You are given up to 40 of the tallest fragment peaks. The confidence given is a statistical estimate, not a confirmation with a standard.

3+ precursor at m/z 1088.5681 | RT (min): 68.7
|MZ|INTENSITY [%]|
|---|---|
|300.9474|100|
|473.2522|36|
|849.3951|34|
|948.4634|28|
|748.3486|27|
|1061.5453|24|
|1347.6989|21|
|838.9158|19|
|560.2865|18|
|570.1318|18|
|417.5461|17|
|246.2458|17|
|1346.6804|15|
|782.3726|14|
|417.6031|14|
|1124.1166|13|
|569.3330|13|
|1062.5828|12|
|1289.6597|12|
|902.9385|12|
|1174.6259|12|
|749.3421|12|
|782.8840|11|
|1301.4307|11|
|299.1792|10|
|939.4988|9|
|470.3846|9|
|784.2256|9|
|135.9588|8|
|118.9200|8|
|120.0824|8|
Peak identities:
473.2522: y4
560.2865: y5
748.3486: y7
782.3726: b15++
838.9158: b16++
849.3951: y8
902.9385: b18++
948.4634: y9
1061.5453: y10
1174.6259: y11
1289.6597: y12
1346.6804: y13
Candidate sequences: {"DLGAAM[Oxidation]GAKPETLYELAGIGDLIVTGMSPNSR": "tentative"}

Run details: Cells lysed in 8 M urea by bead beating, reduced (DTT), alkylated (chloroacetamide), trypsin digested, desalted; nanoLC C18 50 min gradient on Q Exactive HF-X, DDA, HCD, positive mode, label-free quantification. The sample: material: bacterial cells; medium: meat simulation medium; time: exponential growth phase. The peptides result from digestion with trypsin. The mass spectrometer used was Q Exactive HF-X, with HCD as the fragmentation method.